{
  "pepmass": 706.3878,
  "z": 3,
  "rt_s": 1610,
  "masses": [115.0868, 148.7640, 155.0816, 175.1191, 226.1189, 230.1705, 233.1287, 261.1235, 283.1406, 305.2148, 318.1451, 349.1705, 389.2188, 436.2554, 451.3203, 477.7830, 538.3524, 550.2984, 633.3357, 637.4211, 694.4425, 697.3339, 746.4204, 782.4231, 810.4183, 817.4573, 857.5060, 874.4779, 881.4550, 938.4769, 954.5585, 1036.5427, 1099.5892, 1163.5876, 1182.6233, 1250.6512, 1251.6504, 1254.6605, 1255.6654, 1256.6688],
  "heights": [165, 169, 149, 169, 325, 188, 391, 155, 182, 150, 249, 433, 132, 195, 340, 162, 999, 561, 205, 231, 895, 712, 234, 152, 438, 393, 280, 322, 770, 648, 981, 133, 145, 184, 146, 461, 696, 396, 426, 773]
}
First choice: (tmtpro)-MNM(ox)LAGPQPYGVSK(tmtpro)
Probability correct: 99%
Other possibilities: none
Formula: C81[13C]14H155N19[15N]4O26S2; Calculated mass: 2116.1306 Da; Share of listed intensity explained: 71%; Bonds covered: 12 of 13; Organism: Mus musculus; Neutral mass: 2116.142 Da; Order not shown by the fragments: P7-Q8
Peak identities: 451.3203 [y1], 538.3524 [y2], 637.4211 [y3], 694.4425 [y4], 857.5060 [y5], 954.5585 [y6], 477.7830 [y6^2], 436.2554 [b1], 550.2984 [b2], 697.3339 [b3], 810.4183 [b4], 881.4550 [b5], 938.4769 [b6], 1163.5876 [b8], 633.3357 [b3-CH4SO], 746.4204 [b4-CH4SO], 817.4573 [b5-CH4SO], 874.4779 [b6-CH4SO], 1099.5892 [b8-CH4SO], 782.4231 [a4], 155.0816 [int. GP], 226.1189 [int. PQ], 233.1287 [int. PY-CO], 261.1235 [int. PY], 283.1406 [int. GPQ], 318.1451 [int. PYG], 305.2148 [whole tag]

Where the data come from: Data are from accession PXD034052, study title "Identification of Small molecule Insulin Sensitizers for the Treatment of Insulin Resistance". The analysed material came from Mus musculus. Recorded for this sample: multiplex: pooled TMTpro-16plex channels of mixed experimental conditions. The digesting enzyme was trypsin. Data were collected with HCD fragmentation on Orbitrap Eclipse.